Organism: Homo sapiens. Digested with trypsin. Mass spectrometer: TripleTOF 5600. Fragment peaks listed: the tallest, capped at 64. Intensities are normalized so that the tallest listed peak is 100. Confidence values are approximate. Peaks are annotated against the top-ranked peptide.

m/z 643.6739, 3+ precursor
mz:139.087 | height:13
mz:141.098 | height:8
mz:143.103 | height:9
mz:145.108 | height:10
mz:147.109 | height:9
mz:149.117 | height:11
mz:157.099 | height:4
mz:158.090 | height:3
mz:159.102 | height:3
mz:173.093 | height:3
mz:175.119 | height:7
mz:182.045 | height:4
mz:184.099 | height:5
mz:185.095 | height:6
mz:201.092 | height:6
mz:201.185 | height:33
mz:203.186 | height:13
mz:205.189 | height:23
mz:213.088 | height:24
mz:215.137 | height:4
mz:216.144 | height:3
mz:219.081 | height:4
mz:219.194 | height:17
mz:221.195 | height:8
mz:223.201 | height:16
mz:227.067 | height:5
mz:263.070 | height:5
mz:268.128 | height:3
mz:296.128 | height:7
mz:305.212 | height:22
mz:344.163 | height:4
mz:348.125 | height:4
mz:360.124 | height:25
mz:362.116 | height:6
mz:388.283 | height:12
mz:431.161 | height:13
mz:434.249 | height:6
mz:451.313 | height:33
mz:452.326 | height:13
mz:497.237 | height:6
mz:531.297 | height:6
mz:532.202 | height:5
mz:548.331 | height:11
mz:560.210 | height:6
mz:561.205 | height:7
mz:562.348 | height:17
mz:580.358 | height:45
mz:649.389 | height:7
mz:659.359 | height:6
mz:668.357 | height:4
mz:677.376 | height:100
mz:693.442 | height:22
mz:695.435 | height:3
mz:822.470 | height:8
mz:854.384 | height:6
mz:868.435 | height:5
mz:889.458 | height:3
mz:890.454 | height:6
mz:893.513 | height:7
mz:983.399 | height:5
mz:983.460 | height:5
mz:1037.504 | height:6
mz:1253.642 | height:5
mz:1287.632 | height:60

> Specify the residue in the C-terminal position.
It is lysine (K).

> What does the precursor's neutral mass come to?
Subtract 1.00728 from the m/z and multiply the result by 3: 1928.000 Da.

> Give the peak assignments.
677.376 b3, 580.358 y2, 451.313 y1, 360.124 internal-PDM(+15.99), 305.212 cleaved tag, 693.442 y3, 562.348 y2-H2O, 431.161 internal-PDM(+15.99)A, 649.389 a3, 893.513 y5, 659.359 b3-H2O, 227.067 b2-H2O, 889.458 b5

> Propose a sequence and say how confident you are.
  (+42.01)-SDK(+304.21)PDM(+15.99)AEIEK(+304.21): 0.99

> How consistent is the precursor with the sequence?
Against the calculated m/z of 643.6747, the error is -1.2 ppm.

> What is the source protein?
Thymosin beta-4 (TMSB4X, P62328), residues 2 to 12.

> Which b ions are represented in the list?
b3 and b5.

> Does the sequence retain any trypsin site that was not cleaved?
Missed sites: 0.